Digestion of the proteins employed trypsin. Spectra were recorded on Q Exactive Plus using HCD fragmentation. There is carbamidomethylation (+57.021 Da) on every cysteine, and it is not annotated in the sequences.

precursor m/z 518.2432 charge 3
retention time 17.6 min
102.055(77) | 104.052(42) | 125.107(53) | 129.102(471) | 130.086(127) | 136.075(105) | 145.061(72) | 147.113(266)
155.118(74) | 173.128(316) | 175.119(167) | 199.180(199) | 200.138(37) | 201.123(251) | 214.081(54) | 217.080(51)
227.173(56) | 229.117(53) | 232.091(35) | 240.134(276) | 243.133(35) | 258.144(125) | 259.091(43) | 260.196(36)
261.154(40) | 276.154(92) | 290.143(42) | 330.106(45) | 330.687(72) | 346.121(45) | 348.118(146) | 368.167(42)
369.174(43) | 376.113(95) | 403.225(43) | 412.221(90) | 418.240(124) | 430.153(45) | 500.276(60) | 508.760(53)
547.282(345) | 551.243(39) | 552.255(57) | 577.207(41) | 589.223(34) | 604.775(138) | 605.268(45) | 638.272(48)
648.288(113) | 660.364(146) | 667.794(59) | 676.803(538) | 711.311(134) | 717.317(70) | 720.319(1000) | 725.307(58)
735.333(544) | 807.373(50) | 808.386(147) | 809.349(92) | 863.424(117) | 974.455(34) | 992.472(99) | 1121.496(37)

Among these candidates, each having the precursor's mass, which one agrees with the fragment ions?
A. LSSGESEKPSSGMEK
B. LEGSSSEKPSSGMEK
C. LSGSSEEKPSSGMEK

The answer is LSGSSEEKPSSGMEK, option C.

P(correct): 99%
Fragment ions: 720.319 -> y14++; 735.333 -> y7+; 676.803 -> y13++; 129.102 -> y1-H2O+; 173.128 -> a2+; 240.134 -> b3-H2O+; 147.113 -> y1+; 201.123 -> b2+; 604.775 -> y11++; 711.311 -> y14-H2O++; 130.086 -> y1-NH3+; 258.144 -> b3+; 863.424 -> y8+; 648.288 -> y12++; 992.472 -> y9+; 276.154 -> y2+; 102.055 -> Imm-E; 145.061 -> int SG; 717.317 -> y7-H2O+; 667.794 -> y13-H2O++; 552.255 -> y10-H2O++; 214.081 -> int SGS-H2O; 217.080 -> int SE; 638.272 -> y6+; 346.121 -> int SEE; 259.091 -> int EE; 104.052 -> Imm-M; 368.167 -> y7++; 551.243 -> y5+; 232.091 -> int SGS; 974.455 -> y9-H2O+; 589.223 -> int PSSGME